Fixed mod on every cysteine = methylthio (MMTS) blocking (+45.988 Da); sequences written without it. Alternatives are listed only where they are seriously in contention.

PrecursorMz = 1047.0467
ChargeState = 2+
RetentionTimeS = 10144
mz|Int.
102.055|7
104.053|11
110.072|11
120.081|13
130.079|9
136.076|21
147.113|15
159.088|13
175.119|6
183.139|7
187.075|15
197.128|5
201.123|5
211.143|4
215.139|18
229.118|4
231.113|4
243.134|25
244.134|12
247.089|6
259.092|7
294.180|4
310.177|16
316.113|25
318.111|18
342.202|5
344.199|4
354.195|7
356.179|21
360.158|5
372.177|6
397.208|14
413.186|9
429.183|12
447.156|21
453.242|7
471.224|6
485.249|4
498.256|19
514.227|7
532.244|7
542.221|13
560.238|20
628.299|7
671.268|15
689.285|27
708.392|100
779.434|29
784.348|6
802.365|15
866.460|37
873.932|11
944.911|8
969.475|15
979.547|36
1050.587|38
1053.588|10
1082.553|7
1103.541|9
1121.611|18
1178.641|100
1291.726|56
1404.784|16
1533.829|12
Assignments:
| m/z | ion |
|---|---|
| 1178.64 | y12 |
| 708.39 | y6 |
| 1291.73 | y13 |
| 1050.59 | y10 |
| 866.46 | y8 |
| 979.55 | y9 |
| 779.43 | y7 |
| 689.29 | b6 |
| 243.13 | b2 |
| 316.11 | int. GEE |
| 447.16 | int. MGEE |
| 136.08 | immonium Y |
| 560.24 | b5 |
| 498.26 | y4 |
| 1121.61 | y11 |
| 215.14 | a2 |
| 318.11 | int. MGE |
| 310.18 | y2 |
| 802.37 | b7 |
| 671.27 | b6-H2O |
| 147.11 | y1 |
| 397.21 | y3 |
| 104.05 | immonium M |
| 413.19 | b4-H2O |
| 102.06 | a1 |
| 259.09 | int. EE |
| 532.24 | a5 |
| 372.18 | int. EEI |
| 784.35 | b7-H2O |
| 201.12 | int. LS |
| 211.14 | int. PL |
Proposed peptide: ELMGEEILGAALSAPLTSYK
Estimated confidence: 99%
Runners-up: none found
Modifications: none; Formula: C93H153N21O31S; Calculated monoisotopic mass: 2092.0762 Da; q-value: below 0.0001; Species: Gallus gallus; Precursor neutral mass: 2092.079 Da

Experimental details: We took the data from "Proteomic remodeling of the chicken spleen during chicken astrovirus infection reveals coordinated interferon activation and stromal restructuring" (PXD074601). Sample origin: Gallus gallus. Recorded for this sample: strain: specific-pathogen-free White Leghorn; material: spleen; time: 4 days post-infection. Protein cleavage by trypsin. Note that the instrument was Q Exactive.